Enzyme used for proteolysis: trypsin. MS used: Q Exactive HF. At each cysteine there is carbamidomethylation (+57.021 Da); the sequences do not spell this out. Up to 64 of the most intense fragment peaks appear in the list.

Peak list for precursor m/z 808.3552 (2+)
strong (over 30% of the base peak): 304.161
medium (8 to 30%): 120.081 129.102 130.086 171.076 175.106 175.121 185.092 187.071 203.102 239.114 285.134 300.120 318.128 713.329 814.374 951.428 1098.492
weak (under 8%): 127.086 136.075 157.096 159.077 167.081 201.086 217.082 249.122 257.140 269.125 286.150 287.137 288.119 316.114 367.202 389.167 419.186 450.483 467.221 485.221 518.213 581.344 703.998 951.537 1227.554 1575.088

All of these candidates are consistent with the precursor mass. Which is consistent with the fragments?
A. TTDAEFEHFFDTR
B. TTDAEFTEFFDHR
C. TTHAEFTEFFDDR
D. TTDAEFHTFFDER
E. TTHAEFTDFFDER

Chosen: D (TTDAEFHTFFDER). For the b and y ions, the match counts are 8 for A, 8 for B, 2 for C, 12 for D and 5 for E.

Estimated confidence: 0.99
Fragment ions:
304.161	y2
814.374	y6
175.121	y1
951.428	y7
1098.492	y8
318.128	b3
300.120	b3-18
185.092	b2-18
120.081	imm(F)
713.329	y5
285.134	FH internal
203.102	b2
187.071	DA internal
175.106	a2
239.114	HT internal
1227.554	y9
159.077	DA-28 internal
249.122	TF internal
389.167	b4
217.082	TD internal
287.137	y2-17
288.119	TDA internal
201.086	AE internal
316.114	DAE internal
518.213	b5
257.140	FH-28 internal
286.150	y2-18
419.186	y3
467.221	y7-18^2